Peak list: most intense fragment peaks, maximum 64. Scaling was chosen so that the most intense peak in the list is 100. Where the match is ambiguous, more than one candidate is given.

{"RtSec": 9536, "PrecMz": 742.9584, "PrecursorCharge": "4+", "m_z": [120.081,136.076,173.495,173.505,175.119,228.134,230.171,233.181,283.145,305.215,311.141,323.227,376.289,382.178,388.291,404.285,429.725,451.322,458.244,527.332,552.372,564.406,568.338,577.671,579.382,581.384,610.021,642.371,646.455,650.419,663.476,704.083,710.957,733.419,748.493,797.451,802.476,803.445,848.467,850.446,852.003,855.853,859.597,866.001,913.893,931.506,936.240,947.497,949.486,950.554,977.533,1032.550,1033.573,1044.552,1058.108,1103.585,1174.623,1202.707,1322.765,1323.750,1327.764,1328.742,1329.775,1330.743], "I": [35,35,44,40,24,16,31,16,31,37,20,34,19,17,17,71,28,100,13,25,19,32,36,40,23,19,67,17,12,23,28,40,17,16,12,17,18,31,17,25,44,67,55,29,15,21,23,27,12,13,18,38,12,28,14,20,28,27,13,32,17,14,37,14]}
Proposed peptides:
1) [TMTpro]-VPIK[TMTpro]DEEEEK[TMTpro]PVVIK[TMTpro], 0.99
Mods: a TMTpro tag on the N-terminus, a TMTpro tag on K4, a TMTpro tag on K10 and a TMTpro tag on K15; Calculated mass: 2967.8003 Da; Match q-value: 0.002; Observed mass: 2967.804 Da; Order not shown by the fragments: P2-D5, P11-V12
What each peak is:
- 305.215: whole tag
- 376.289: a1
- 404.285: b1
- 451.322: y1
- 564.406: y2
- 581.384: b5++
- 646.455: y6++
- 663.476: y3
- 704.083: b10+++
- 802.476: b13+++
- 855.853: y14+++
- 859.597: y5

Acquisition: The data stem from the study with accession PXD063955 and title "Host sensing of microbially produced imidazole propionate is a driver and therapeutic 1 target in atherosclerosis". Sample source (organism): Mus musculus. The digestion used trypsin. Spectra from Orbitrap Fusion, fragmentation method HCD.